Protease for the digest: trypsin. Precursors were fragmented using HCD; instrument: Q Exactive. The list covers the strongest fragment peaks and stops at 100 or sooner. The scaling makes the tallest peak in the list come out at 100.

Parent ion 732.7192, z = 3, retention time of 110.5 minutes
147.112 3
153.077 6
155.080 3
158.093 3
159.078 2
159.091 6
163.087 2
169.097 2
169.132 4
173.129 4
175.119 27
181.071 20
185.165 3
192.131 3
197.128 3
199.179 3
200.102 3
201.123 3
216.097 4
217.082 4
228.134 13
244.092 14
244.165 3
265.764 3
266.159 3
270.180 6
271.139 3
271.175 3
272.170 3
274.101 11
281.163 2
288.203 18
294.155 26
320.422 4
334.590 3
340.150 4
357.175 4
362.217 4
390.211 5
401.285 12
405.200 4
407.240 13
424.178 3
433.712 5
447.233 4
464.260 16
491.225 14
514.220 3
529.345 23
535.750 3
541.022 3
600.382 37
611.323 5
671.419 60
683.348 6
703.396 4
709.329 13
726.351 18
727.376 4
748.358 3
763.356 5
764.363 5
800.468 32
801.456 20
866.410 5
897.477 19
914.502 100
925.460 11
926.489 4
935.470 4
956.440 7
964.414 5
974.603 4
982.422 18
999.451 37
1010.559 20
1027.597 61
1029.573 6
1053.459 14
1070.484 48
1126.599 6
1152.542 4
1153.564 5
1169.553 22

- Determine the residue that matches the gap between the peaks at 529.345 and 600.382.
  The spacing of 71.037 matches alanine (A), whose residue mass is 71.037.

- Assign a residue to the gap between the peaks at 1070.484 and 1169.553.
  Gap of 99.069 observed, consistent with residue mass 99.068 for valine (V).

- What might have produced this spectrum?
  [Carbamyl]-HILGFDTGDAVLNEAAQILR
ID confidence: 0.90
Other candidates: none

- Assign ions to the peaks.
  153.077: a(1)+; 158.093: y(1)-NH3+; 159.078: internal-TG; 175.119: y(1)+; 181.071: b(1)+; 200.102: internal-AQ; 216.097: internal-NE-CO; 217.082: internal-DT; 228.134: internal-LN; 244.092: internal-NE; 266.159: a(2)+; 271.139: internal-AAQ; 271.175: y(2)-NH3+; 274.101: internal-DTG; 288.203: y(2)+; 294.155: b(2)+; 357.175: internal-LNE; 401.285: y(3)+; 405.200: b(7)-H2O++; 407.240: b(3)+; 433.712: b(8)-H2O++; 464.260: b(4)+; 491.225: b(9)-H2O++; 529.345: y(4)+; 535.750: b(10)++; 600.382: y(5)+; 611.323: b(5)+; 671.419: y(6)+; 726.351: b(6)+; 727.376: y(14)-NH3++; 763.356: b(14)++; 800.468: y(7)+; 866.410: b(8)-H2O+; 897.477: y(8)-NH3+; 914.502: y(8)+; 999.451: b(9)+; 1010.559: y(9)-NH3+; 1027.597: y(9)+; 1070.484: b(10)+; 1169.553: b(11)+

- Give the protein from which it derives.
  RNA transcription, translation and transport factor protein (Rtraf, Q6QI16), residues 238 to 257; it is shared, with other genes numbering 1.